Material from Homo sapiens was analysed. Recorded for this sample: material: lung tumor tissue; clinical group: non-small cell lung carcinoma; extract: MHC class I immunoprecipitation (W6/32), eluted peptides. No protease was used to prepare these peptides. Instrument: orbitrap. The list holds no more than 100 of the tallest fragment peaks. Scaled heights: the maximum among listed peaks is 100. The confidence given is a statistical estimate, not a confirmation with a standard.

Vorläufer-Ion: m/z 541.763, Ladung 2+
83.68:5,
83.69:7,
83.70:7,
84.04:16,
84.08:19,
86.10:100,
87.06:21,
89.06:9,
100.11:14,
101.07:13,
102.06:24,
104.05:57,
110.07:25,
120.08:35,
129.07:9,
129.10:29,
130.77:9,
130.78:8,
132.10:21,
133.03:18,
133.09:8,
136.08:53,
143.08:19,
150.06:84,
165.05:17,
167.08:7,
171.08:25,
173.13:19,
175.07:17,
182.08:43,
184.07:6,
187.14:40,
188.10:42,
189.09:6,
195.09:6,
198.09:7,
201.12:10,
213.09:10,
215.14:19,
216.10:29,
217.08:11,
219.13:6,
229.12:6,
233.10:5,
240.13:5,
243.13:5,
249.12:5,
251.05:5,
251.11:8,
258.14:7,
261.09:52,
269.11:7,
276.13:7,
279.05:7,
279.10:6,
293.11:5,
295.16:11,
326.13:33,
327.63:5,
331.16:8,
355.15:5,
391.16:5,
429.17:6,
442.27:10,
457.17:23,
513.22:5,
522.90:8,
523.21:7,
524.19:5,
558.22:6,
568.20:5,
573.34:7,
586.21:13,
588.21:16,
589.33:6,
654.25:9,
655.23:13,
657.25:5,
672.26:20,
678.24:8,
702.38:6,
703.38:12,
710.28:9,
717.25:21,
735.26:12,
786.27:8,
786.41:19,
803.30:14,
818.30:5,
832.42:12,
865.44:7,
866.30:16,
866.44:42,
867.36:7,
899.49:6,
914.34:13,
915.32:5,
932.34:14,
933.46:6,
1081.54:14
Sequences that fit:
1. KEAIFQDTM (99%)
Chemical formula: C47H75N11O16S
Calculated mass: 1081.5114 Da
Matched intensity: 27%
Bond coverage: 5 of 8
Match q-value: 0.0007
From protein: Pulmonary surfactant-associated protein B (SFTPB, P07988)
Location: 84-92
Neutral mass: 1081.511 Da
Peaks accounted for:
150.06  y1
251.11  y2
258.14  b2
442.27  b4
589.33  b5
832.42  b7
933.46  b8
233.10  y2-H2O
240.13  b2-H2O
391.16  int. FQD
84.04  immonium E-H2O
84.08  immonium K-NH3
86.10  immonium L/I
101.07  immonium Q
102.06  immonium E
104.05  immonium M
120.08  immonium F